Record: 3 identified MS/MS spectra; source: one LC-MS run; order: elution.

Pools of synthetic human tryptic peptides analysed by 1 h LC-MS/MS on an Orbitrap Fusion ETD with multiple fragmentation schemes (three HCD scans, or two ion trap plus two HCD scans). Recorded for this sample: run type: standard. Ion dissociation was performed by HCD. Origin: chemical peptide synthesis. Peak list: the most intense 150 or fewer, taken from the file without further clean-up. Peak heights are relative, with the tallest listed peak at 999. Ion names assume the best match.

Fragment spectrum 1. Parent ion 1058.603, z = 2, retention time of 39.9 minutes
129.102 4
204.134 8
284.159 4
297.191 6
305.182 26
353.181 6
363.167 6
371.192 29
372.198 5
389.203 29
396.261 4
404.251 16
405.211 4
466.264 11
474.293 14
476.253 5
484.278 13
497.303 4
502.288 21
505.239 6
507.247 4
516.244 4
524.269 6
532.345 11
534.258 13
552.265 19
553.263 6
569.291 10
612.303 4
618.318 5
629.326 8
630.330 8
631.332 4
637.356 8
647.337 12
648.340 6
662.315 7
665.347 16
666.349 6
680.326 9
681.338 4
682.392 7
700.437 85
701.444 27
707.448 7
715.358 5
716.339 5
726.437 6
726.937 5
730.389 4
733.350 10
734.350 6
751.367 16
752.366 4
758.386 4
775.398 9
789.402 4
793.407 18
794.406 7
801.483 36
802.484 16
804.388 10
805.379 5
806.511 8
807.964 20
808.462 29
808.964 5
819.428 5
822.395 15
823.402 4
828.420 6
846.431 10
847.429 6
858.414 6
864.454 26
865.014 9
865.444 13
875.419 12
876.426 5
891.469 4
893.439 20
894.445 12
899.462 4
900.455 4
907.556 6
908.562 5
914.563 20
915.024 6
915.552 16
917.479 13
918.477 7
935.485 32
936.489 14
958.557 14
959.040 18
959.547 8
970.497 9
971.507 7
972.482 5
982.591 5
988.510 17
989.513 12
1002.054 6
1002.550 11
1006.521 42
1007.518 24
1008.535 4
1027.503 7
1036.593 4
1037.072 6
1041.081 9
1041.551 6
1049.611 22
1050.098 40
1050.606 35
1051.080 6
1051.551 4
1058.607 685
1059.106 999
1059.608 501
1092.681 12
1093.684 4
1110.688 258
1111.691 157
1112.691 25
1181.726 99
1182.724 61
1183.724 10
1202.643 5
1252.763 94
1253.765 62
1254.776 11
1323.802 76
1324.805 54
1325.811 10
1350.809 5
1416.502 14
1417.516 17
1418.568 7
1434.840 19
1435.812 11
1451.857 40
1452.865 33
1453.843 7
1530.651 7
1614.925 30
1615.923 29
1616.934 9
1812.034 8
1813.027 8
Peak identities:
ion	m/z
y(2)	204.13
y(3)	305.18
y(4)	404.25
y(5)	532.35
y(7)	700.44
y(8)	801.48
y(9)	914.56
y(11)	1110.69
y(12)	1181.73
y(13)	1252.76
y(14)	1323.80
y(15)	1451.86
y(15)²⁺	726.44
y(16)	1614.93
y(16)²⁺	807.96
y(18)²⁺	915.02
y(20)²⁺	1002.05
b(4)	389.20
b(5)	502.29
b(6)	665.35
b(7)	793.41
b(8)	864.45
b(9)	935.49
b(10)	1006.52
b(12)	1202.64
b(18)	1812.03
y(1)-H2O	129.10
y(11)-H2O	1092.68
y(15)-NH3	1434.84
b(4)-H2O	371.19
b(5)-H2O	484.28
b(6)-H2O	647.34
b(7)-H2O	775.40
b(8)-H2O	846.43
b(9)-H2O	917.48
b(10)-H2O	988.51
a(5)	474.29
a(6)	637.36
prec-NH3²⁺	1050.10
prec²⁺	1058.61
internal-PAK	297.19
internal-YQA	363.17
internal-PAKV	396.26
internal-LYQ	405.21
internal-LYQA	476.25
b(4)-H2O+i	372.20
b(6)-H2O+i	648.34
b(6)+i	666.35
y(7)+i	701.44
y(15)²⁺+i	726.94
b(7)+i	794.41
y(8)+i	802.48
y(16)²⁺+i	808.46
y(16)²⁺+2i	808.96
b(8)-H2O+i	847.43
b(9)-H2O+i	918.48
b(9)+i	936.49
b(10)-H2O+i	989.51
y(20)²⁺+i	1002.55
b(10)+i	1007.52
prec-NH3²⁺+i	1050.61
prec²⁺+i	1059.11
prec²⁺+2i	1059.61
y(11)-H2O+i	1093.68
y(11)+i	1111.69
y(11)+2i	1112.69
y(12)+i	1182.72
y(12)+2i	1183.72
y(13)+i	1253.77
y(13)+2i	1254.78
y(14)+i	1324.81
y(14)+2i	1325.81
y(15)+i	1452.87
y(16)+i	1615.92
y(16)+2i	1616.93
b(18)+i	1813.03
Candidates: {"ISSTLYQAAAPVLTPAKVTGK": "99%"}
Calculated monoisotopic mass: 2115.1940 Da; Intensity explained: 88%

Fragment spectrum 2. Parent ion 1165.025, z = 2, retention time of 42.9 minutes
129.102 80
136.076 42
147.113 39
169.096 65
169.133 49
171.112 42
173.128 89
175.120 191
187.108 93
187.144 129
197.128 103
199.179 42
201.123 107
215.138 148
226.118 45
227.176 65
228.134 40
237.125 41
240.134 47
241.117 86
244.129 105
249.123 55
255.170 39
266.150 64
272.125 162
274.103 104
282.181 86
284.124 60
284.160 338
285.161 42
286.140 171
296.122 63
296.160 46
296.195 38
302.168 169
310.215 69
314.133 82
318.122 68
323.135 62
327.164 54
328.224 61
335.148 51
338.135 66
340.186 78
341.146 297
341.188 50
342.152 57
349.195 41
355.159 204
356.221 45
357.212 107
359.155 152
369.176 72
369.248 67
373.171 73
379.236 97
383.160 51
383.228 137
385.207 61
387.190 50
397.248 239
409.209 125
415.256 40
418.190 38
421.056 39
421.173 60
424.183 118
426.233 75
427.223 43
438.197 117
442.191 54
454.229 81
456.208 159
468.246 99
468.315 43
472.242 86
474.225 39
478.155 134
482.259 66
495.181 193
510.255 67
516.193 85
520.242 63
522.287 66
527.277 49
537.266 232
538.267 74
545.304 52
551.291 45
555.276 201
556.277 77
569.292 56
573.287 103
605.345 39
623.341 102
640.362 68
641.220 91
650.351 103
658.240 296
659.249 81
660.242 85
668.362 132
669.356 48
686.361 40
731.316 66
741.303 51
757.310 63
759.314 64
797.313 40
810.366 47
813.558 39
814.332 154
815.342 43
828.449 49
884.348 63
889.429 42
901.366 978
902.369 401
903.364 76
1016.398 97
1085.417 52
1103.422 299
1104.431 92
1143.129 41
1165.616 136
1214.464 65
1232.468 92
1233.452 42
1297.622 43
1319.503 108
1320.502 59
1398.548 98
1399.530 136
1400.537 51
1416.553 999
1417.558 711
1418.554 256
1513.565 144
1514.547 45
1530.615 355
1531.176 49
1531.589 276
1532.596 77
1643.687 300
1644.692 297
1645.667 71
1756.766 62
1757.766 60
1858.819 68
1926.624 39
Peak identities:
ion	m/z
y(1)	175.12
y(2)	335.15
y(3)	495.18
y(4)	658.24
y(5)	757.31
y(6)	814.33
y(7)	901.37
y(8)	1016.40
y(9)	1103.42
y(10)	1232.47
y(11)	1319.50
y(11)²⁺	660.24
y(12)	1416.55
y(13)	1530.62
y(14)	1643.69
y(15)	1756.77
b(3)	272.13
b(4)	359.16
b(5)	472.24
b(6)	573.29
b(7)	686.36
y(2)-NH3	318.12
y(3)-NH3	478.16
y(4)-NH3	641.22
y(6)-NH3	797.31
y(7)-NH3	884.35
y(9)-H2O	1085.42
y(10)-H2O	1214.46
y(12)-H2O	1398.55
y(12)-NH3	1399.53
y(13)-NH3	1513.57
b(4)-H2O	341.15
b(5)-H2O	454.23
b(6)-H2O	555.28
b(7)-H2O	668.36
a(3)	244.13
internal-VS-H2O	169.10
internal-SL-CO	173.13
internal-VS	187.11
internal-LT-CO	187.14
internal-LT-H2O	197.13
internal-IL-CO	199.18
internal-SL	201.12
internal-LT	215.14
internal-IL	227.18
internal-LN	228.13
internal-SLT-H2O	284.16
internal-PSE-H2O	296.12
internal-SLT	302.17
internal-LTI-H2O	310.22
internal-PSE	314.13
internal-LTI	328.22
internal-SLTI	415.26
internal-PSESD	516.19
Imm-Y	136.08
internal-SLT-H2O+i	285.16
b(4)-H2O+i	342.15
b(6)-H2O+i	556.28
y(6)+i	815.34
y(7)+i	902.37
y(7)+2i	903.36
y(9)+i	1104.43
y(11)+i	1320.50
y(12)-NH3+i	1400.54
y(12)+i	1417.56
y(12)+2i	1418.55
y(14)+i	1644.69
y(15)+i	1757.77
Candidates: {"GDVSLTILNPSESDSGVYC(cam)C(cam)R": "99%"}
Calculated monoisotopic mass: 2328.0362 Da; Intensity explained: 63%

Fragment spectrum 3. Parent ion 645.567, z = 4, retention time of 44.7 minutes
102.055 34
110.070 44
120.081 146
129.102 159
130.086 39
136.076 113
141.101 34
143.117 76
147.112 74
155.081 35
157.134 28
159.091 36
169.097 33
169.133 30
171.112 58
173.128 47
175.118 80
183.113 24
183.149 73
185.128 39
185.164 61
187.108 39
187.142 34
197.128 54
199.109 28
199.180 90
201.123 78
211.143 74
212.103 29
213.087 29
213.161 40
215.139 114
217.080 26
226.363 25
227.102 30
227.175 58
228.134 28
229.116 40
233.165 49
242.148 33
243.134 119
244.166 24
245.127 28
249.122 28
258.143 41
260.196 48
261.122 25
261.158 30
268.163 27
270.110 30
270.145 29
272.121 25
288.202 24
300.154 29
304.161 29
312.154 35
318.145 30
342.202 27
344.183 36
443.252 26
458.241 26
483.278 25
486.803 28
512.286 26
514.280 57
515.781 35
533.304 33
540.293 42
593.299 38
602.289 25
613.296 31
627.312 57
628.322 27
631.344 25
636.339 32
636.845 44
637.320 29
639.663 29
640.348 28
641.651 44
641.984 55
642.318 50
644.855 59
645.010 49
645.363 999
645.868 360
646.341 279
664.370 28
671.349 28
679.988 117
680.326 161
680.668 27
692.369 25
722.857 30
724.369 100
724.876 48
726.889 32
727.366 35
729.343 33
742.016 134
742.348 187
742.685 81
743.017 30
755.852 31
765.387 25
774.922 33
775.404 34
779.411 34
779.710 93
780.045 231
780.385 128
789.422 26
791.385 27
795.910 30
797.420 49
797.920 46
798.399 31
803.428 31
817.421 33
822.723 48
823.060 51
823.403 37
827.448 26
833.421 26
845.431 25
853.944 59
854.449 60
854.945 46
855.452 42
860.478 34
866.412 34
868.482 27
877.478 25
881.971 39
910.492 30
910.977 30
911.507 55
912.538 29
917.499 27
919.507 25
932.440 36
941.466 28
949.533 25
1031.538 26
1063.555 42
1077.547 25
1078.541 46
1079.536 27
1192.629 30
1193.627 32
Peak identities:
ion	m/z
y(1)	175.12
y(16)³⁺	641.65
y(17)³⁺	679.99
y(18)³⁺	742.02
y(19)³⁺	779.71
y(20)³⁺	822.72
b(2)	243.13
y(2)-NH3	245.13
y(7)-H2O	910.49
b(11)-H2O²⁺	613.30
a(2)	215.14
Imm-E	102.06
Imm-F	120.08
Imm-Y	136.08
Imm-W	159.09
y(16)³⁺+i	641.98
y(16)³⁺+2i	642.32
y(17)³⁺+i	680.33
y(18)³⁺+i	742.35
y(18)³⁺+2i	742.69
y(18)³⁺+3i	743.02
y(19)³⁺+i	780.05
y(19)³⁺+2i	780.39
y(20)³⁺+i	823.06
Candidates: {"LELWDTSGQGRFC(cam)TIFRSYSR": "90%"}
Calculated monoisotopic mass: 2578.2387 Da; Intensity explained: 25%